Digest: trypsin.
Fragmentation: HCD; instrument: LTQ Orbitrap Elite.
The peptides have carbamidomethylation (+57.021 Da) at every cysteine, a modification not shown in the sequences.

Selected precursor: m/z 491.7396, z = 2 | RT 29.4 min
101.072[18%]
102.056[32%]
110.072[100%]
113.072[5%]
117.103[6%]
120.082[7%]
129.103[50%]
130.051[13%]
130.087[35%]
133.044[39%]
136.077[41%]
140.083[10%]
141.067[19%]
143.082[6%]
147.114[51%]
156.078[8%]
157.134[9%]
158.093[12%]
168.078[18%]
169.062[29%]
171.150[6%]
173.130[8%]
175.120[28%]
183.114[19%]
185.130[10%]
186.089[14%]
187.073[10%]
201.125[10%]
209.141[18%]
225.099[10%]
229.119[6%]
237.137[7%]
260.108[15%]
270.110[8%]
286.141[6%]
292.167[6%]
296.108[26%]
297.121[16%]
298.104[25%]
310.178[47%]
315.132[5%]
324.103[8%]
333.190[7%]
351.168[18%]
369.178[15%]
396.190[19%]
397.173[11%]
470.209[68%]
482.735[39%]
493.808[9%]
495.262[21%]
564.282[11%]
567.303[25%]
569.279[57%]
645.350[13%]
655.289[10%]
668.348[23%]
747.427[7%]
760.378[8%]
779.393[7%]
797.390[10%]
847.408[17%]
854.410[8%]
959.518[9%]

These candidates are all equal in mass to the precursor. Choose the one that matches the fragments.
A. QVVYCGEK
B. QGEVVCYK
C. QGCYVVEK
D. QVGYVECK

Selected: B, QGEVVCYK. Matched fragment ions of the b and y series: 2 for A, 9 for B, 4 for C and 2 for D.

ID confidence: 0.99
Fragment assignments: {"147.114": "y1", "310.178": "y2", "470.209": "y3", "569.279": "y4", "668.348": "y5", "797.390": "y6", "854.410": "y7", "186.089": "b2", "315.132": "b3", "129.103": "y1-H2O", "130.087": "y1-NH3", "292.167": "y2-H2O", "168.078": "b2-H2O", "169.062": "b2-NH3", "297.121": "b3-H2O", "298.104": "b3-NH3", "396.190": "b4-H2O", "397.173": "b4-NH3", "495.262": "b5-H2O", "655.289": "b6-H2O", "101.072": "a1", "158.093": "a2", "482.735": "parent-H2O^2", "187.073": "int. GE", "201.125": "int. EV-CO", "229.119": "int. EV", "260.108": "int. VC", "286.141": "int. GEV", "296.108": "int. CY-CO", "324.103": "int. CY", "102.056": "Imm-E", "133.044": "Imm-C(cam)", "136.077": "Imm-Y"}